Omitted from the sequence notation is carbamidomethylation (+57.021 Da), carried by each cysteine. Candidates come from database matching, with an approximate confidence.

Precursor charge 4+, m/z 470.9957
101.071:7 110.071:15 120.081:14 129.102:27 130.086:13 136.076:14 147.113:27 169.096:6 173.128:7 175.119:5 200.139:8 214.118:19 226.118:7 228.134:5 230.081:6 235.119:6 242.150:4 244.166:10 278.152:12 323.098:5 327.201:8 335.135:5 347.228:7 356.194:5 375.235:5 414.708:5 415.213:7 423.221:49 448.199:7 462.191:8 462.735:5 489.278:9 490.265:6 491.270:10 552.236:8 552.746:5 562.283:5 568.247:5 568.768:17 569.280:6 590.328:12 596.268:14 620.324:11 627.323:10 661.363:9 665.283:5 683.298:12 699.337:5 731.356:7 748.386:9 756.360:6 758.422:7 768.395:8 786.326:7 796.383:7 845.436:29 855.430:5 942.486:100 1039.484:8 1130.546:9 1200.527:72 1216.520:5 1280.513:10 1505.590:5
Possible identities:
1. GAKPHFITSSVEHDSIR | 0.99
Backbone bonds with an ion: 9 of 16
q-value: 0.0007
Assignments: 110.071 [imm(H)], 120.081 [b3-H2O++], 620.324 [b6-H2O], 491.270 [b5], 627.323 [y5], 1130.546 [y10], 101.071 [a2], 415.213 [y11+++], 169.096 [b4-NH3++], 756.360 [y6], 490.265 [y4], 375.235 [y3], 175.119 [y1], 462.735 [y8-H2O++], 855.430 [y7]

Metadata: Recorded for this sample: material: cells. The enzyme used for digestion was trypsin. The instrument in this experiment was Orbitrap Fusion Lumos.